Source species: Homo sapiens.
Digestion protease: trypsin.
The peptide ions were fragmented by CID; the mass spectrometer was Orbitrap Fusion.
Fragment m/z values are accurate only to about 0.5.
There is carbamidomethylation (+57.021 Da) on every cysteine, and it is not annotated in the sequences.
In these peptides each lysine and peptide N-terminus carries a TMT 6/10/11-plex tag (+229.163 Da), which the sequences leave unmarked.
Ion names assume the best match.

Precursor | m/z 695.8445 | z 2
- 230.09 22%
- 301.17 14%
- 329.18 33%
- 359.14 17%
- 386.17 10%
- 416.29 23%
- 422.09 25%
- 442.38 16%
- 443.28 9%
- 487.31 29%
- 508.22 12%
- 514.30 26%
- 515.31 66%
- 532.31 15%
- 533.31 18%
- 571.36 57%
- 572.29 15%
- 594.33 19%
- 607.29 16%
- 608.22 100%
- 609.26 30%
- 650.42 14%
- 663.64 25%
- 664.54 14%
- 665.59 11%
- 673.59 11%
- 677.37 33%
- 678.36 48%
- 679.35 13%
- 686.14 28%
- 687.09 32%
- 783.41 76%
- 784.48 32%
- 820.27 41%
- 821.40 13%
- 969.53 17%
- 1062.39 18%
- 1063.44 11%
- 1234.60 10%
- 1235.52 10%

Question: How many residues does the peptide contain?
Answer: 10 amino acid residues.

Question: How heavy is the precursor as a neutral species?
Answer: Neutral mass: 1389.674 Da; formula: (m/z − 1.00728) × 2.

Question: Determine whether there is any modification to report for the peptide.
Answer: No, nothing to report.

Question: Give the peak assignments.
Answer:
y3 +SCR 422.09
y5 +GE 608.22
y7 +PD 820.27
y9 +LE 1062.39
b1 +V 329.18
b2 +L 442.38
b3 +E 571.36
b5 +PD 783.41
b7 +GE 969.53
b4-H2O 650.42
a1 301.17
precursor-H2O++ 687.09
b3 isotope 572.29
y5 isotope 609.26
b5 isotope 784.48
y7 isotope 821.40
y9 isotope 1063.44

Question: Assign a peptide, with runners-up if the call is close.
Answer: VLEPDGESCR [0.99]

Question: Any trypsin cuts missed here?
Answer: No, none.